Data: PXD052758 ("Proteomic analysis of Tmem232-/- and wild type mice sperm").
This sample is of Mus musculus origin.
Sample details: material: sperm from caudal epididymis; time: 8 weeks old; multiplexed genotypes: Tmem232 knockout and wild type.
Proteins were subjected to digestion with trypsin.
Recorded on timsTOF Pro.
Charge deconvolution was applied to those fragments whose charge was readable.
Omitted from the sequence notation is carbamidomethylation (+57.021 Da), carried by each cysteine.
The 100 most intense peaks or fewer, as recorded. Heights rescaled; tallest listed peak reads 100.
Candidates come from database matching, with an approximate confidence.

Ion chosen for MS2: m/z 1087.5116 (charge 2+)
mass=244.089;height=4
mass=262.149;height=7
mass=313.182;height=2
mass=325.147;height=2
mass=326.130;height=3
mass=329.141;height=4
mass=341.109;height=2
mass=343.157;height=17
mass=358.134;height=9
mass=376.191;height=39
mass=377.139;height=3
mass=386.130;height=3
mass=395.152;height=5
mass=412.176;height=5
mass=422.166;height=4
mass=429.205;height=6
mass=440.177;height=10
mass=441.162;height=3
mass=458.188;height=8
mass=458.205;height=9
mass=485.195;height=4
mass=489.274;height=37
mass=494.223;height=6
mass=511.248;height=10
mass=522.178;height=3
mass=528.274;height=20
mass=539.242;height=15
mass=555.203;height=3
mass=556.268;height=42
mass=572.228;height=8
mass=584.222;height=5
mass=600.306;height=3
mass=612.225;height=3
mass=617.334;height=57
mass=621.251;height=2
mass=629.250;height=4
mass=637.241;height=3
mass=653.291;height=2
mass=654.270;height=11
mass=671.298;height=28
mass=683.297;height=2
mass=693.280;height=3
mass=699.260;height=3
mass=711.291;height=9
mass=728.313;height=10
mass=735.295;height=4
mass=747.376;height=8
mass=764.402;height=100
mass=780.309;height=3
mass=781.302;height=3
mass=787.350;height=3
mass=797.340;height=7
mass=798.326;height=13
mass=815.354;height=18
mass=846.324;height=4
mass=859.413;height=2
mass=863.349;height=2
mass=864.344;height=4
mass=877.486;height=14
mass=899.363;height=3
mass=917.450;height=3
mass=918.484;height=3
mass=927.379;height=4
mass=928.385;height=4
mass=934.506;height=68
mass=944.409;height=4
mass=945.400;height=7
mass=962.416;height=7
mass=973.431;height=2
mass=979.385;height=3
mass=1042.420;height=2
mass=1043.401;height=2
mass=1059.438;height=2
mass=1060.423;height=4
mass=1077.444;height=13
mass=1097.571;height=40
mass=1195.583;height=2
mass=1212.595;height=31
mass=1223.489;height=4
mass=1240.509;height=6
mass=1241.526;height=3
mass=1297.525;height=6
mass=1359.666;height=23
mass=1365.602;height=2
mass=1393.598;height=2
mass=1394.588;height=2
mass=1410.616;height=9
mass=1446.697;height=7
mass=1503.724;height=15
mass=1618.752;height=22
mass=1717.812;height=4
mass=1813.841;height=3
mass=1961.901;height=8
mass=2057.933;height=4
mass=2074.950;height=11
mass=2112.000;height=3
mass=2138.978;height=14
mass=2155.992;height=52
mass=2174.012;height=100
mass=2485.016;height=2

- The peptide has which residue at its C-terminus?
  R = arginine.

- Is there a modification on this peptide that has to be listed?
  No reportable modification.

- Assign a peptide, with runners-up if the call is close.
  #1 VNENVDGSFDYGIFQINSR, very strong

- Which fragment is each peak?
  764.402 y6 | 2174.012 prec | 934.506 y8 | 617.334 y5 | 556.268 b5 | 1097.571 y9 | 376.191 y3 | 489.274 y4 | 1212.595 y10 | 671.298 b6 | 1359.666 y11 | 1618.752 y14 | 528.274 a5 | 815.354 b8 | 343.157 b3 | 1503.724 y13 | 539.242 b5-17 | 877.486 y7 | 798.326 b8-17 | 1077.444 b10 | 654.270 b6-17 | 2074.950 y18 | 440.177 b4-17 | 728.313 b7 | 358.134 int. NEN | 711.291 b7-17 | 1410.616 b13 | 458.188 int. ENVD | 747.376 y6-17 | 962.416 b9 | 1446.697 y12 | 797.340 b8-18 | 262.149 y2 | 945.400 b9-17 | 1297.525 b12 | 1240.509 b11 | 944.409 b9-18 | 1717.812 y15 | 2057.933 y18-17 | 1223.489 b11-17 | 1060.423 b10-17 | 326.130 b3-17 | 787.350 a8 | 600.306 y5-17 | 1813.841 y16-18 | 859.413 y15^2+ | 653.291 b6-18 | 325.147 b3-18 | 1393.598 b13-17 | 1059.438 b10-18 | 1195.583 y10-17

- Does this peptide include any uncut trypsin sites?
  Missed sites: 0.

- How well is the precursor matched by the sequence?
  Theoretical m/z 1087.5111; mass error +0.5 ppm.